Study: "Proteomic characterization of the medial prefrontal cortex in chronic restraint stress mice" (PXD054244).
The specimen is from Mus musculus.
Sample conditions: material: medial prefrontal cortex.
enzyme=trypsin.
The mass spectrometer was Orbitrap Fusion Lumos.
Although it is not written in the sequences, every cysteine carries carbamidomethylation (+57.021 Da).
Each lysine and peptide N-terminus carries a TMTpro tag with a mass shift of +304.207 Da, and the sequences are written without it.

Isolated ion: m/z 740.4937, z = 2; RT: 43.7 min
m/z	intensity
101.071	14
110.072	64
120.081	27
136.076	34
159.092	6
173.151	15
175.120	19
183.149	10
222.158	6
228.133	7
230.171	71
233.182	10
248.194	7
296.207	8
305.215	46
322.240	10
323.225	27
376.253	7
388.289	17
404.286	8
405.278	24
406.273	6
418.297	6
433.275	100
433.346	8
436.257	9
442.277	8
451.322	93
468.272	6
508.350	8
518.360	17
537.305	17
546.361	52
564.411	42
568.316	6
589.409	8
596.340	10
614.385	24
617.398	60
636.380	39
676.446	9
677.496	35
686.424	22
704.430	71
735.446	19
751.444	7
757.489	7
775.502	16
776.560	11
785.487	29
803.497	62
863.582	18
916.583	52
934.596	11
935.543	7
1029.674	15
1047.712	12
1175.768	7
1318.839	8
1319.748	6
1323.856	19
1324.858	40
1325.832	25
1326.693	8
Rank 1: QLASVILK [99%]
Matched intensity: 54%; Cleavages seen: 7 of 7; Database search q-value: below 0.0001; From protein: Importin-9 (Ipo9, Q91YE6); Location: 75-82; Neutral mass: 1478.973 Da; Residues whose order the peaks leave open: none
What each peak is: 451.322 is y1; 564.411 is y2; 677.496 is y3; 776.560 is y4; 863.582 is y5; 1047.712 is y7; 433.275 is b1; 546.361 is b2; 617.398 is b3; 704.430 is b4; 803.497 is b5; 916.583 is b6; 1029.674 is b7; 686.424 is b4-H2O; 785.487 is b5-H2O; 405.278 is a1; 518.360 is a2; 589.409 is a3; 775.502 is a5; 101.071 is imm. Q; 305.215 is tag ion